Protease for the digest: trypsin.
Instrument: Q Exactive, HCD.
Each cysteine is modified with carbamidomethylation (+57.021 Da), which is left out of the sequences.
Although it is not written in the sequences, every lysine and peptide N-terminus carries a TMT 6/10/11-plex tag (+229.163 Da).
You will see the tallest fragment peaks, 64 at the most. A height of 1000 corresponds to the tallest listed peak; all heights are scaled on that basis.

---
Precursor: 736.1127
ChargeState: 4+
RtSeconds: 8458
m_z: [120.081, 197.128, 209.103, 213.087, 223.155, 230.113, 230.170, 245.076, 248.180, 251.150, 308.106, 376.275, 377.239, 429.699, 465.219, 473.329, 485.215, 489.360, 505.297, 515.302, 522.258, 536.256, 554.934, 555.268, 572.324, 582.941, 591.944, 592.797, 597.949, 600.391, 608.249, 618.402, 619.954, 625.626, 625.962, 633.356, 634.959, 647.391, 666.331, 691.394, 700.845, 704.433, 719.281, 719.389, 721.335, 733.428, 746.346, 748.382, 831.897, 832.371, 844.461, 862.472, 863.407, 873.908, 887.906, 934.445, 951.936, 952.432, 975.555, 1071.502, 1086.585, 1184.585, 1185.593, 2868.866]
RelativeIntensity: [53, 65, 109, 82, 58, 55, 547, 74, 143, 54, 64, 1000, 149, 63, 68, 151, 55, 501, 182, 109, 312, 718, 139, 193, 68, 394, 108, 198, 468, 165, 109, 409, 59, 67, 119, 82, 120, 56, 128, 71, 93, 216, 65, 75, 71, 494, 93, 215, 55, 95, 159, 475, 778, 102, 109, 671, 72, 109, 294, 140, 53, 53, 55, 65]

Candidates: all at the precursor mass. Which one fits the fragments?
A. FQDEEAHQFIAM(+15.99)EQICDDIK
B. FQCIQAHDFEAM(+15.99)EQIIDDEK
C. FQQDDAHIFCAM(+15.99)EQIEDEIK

FQQDDAHIFCAM(+15.99)EQIEDEIK, choice C. Number of matched b and y ions: 4 for A, 3 for B and 18 for C.

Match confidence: probable, 90%
Identified fragments: imm(F) (120.081), int AH (209.103), int HI-CO (223.155), cleaved tag (230.170), int ED (245.076), int HI (251.150), int FC (308.106), y1 (376.275), b1 (377.239), y2 (489.360), b2 (505.297), b7^2+ (536.256), b8^2+ (592.797), y3-H2O (600.391), y3 (618.402), b3 (633.356), b9^2+ (666.331), y4 (733.428), b10^2+ (746.346), b4 (748.382), y5-H2O (844.461), y5 (862.472), b5 (863.407), b6 (934.445), y6 (975.555), b7 (1071.502), y7-NH3 (1086.585), b8 (1184.585), b8 isotope (1185.593)